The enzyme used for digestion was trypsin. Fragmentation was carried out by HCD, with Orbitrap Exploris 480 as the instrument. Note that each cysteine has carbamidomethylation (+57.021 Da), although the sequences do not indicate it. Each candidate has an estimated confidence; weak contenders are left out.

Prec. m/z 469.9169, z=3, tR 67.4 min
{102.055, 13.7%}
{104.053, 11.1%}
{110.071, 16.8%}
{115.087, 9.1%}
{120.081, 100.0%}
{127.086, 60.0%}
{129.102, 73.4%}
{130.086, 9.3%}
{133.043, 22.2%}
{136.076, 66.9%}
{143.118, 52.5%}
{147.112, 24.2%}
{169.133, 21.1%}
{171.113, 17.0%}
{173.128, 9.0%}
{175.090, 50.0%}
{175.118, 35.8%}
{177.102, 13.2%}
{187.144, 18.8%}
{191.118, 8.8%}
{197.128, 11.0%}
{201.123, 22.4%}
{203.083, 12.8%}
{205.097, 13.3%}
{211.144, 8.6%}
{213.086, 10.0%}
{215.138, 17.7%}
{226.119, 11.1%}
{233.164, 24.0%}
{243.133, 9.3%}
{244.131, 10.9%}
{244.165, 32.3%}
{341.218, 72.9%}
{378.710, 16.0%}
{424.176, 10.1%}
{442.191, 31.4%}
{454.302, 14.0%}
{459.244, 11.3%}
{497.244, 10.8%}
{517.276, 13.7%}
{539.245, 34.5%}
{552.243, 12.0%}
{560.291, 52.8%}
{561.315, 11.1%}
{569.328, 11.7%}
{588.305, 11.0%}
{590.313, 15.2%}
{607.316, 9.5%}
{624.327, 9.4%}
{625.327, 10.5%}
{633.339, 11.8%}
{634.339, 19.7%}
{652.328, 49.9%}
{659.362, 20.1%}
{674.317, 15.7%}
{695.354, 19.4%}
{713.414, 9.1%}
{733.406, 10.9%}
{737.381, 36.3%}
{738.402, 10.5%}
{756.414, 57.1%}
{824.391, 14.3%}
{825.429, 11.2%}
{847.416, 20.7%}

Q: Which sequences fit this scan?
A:
  (-17.03)-QSKDPLPVTFHR: 99%

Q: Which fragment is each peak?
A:
imm(H): 110.07
imm(F): 120.08
y1: 175.12
b4-NH3 2+: 213.09
y6 2+: 378.71
b4: 442.19
y3: 459.24
b5: 539.25
y4: 560.29
b6: 652.33
y5: 659.36
y6-H2O: 738.40
y6: 756.41
Apparently also in the isolation window: AMDKDLYDLPPK/3 at m/z 469.24, with y1 147.11, b2 203.08, y2 244.17, y3 341.22, y4 454.30, y5 569.33, b6 674.32